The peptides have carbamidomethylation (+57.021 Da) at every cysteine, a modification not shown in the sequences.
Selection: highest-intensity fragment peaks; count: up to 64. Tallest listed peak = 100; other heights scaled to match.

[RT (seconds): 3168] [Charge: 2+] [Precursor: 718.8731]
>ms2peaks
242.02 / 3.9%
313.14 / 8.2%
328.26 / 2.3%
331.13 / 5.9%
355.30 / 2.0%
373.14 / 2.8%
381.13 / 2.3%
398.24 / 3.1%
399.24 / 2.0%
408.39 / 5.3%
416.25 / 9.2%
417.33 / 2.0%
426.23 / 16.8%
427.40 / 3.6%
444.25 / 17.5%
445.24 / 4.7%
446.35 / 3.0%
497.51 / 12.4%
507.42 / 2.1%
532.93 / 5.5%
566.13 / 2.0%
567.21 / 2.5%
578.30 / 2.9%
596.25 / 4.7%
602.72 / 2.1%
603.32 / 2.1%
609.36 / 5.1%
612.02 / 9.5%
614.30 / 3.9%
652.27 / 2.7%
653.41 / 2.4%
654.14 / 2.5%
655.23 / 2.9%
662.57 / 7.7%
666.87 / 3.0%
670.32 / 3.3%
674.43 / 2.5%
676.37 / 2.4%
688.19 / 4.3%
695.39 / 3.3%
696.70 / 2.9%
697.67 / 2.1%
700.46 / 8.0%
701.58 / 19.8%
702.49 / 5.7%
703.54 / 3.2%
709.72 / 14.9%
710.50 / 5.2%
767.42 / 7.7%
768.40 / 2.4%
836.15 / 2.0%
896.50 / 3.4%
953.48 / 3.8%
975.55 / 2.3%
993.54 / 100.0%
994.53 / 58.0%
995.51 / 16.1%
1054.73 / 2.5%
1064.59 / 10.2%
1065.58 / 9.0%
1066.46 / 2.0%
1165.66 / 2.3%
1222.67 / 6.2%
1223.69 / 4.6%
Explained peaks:
446.35  y4
609.36  y5
767.42  y7
896.50  y8
993.54  y9
497.51  y9 2+
1064.59  y10
532.93  y10 2+
1165.66  y11
1222.67  y12
612.02  y12 2+
444.25  b5
670.32  b7
328.26  y3-NH3
975.55  y9-H2O
355.30  b4-H2O
426.23  b5-H2O
652.27  b7-H2O
416.25  a5
709.72  p-H2O 2+
427.40  b5-H2O iso1
445.24  b5 iso1
768.40  y7 iso1
994.53  y9 iso1
1223.69  y12 iso1
What it could be:
  ITGTAPEGTYTGLR, probability 99%
PTMs: none
Theoretical neutral mass: 1435.7307 Da
Error: +0.7 ppm
Backbone bonds with an ion: 8 of 13
From protein: Lipoprotein (MXAN_0976, Q1DDN6)
Observed mass: 1435.732 Da

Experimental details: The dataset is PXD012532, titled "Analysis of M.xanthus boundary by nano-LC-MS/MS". The sample originates from Myxococcus xanthus DK 1622. Experimental condition: strain: DK1622; material: colony cells from interaction zone; medium: CTT agar (1.5%); pairing: wild type with wild type (non-boundary); genotype: wild type. The proteins were cleaved with trypsin. Setup: LTQ Orbitrap Velos, CID. Expect fragment mass errors of up to 0.5 m/z.